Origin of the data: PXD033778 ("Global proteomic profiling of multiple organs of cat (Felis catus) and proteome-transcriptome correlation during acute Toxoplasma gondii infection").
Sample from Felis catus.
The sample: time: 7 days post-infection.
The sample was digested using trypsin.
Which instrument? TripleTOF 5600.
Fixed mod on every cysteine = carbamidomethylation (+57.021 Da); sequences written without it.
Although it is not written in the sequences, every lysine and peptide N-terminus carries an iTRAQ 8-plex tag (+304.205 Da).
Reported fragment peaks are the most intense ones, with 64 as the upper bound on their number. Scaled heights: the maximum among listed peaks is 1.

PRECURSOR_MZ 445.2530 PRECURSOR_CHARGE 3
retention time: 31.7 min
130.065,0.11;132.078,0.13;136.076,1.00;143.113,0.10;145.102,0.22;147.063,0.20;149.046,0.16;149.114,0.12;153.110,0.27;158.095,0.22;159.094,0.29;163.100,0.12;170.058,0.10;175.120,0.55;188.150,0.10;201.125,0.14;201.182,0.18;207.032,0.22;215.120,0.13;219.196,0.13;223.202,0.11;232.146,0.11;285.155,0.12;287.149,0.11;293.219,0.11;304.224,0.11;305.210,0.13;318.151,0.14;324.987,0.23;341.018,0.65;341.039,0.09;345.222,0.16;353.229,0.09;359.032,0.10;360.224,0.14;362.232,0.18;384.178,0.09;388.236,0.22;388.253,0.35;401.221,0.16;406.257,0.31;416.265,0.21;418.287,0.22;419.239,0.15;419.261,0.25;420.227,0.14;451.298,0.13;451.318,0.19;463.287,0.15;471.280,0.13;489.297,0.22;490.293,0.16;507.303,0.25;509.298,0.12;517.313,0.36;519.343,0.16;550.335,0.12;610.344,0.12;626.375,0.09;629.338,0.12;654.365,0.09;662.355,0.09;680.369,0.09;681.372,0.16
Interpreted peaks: y1 +R = 175.120, y3 +LG = 345.222, y4 +A = 416.265, y5 +T = 517.313, y6 +Y = 680.369, b1 +T = 406.257, b2 +T = 507.303, b3 +F = 654.365, y1-NH3 = 158.095, y6-H2O = 662.355, b2-H2O = 489.297, a3 = 626.375, imm Y = 136.076, tag ion = 305.210
Best match: TTFYTALGR (very strong, 99%)
Mods: only the fixed ones
Chemical formula: C54[13C]7H96N15[15N]O17
Monoisotopic mass: 1332.7345 Da
Share of listed intensity explained: 32%
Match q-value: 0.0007
Protein: Importin N-terminal domain-containing protein (XPO7, A0ABI7Z9S0)
Protein's organism: Felis catus